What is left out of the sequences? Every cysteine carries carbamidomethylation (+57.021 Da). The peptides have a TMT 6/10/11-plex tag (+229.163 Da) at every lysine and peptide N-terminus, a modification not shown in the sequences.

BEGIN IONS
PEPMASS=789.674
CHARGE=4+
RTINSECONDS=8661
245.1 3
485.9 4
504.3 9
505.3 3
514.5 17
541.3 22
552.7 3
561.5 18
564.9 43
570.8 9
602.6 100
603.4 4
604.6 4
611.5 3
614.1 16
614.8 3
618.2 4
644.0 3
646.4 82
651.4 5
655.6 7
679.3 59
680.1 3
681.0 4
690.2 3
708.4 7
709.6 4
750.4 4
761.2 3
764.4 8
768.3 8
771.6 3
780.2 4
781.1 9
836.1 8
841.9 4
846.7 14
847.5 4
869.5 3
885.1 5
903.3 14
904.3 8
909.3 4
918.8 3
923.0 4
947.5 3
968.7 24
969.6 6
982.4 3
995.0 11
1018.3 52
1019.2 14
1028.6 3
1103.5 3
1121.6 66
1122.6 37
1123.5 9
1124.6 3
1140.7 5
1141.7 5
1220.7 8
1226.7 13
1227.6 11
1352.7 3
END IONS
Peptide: NHVQPYIPSILEALMVPTSQGFTEVR - 99%
Modified residues: only the fixed ones
Molecular formula: C140[13C]4H228N35[15N]O41S
Explained intensity: 33%
Bonds covered: 7 of 25
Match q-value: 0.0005
Order not shown by the fragments: N1-I7, P8-A13, P17-G21, T23-R26
Identified fragments: [(504.3, "y4"), (651.4, "y5 +F"), (1121.6, "y10"), (561.5, "y10(2+)"), (1220.7, "y11 +V"), (541.3, "b7(2+)"), (846.7, "b13(2+)"), (903.3, "b14(2+) +L"), (968.7, "b15(2+) +M"), (1018.3, "b16(2+) +V"), (505.3, "y4+i"), (1122.6, "y10+i")]

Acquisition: The sample originates from Homo sapiens. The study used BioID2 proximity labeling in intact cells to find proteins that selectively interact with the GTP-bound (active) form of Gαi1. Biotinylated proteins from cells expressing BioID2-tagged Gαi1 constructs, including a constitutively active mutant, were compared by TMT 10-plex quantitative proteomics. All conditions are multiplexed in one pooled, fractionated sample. Reduction with DTT, chloroacetamide alkylation, trypsin digestion, C18 desalting, TMT10plex labeling, pooled, high-pH reversed-phase fractionation into 8 fractions; nano-LC C18 50 cm, Orbitrap Fusion, multinotch SPS-MS3 quantitation. Protease: trypsin. Acquisition details: instrument Orbitrap Fusion, fragmentation CID. Fragment m/z values are accurate only to about 0.5.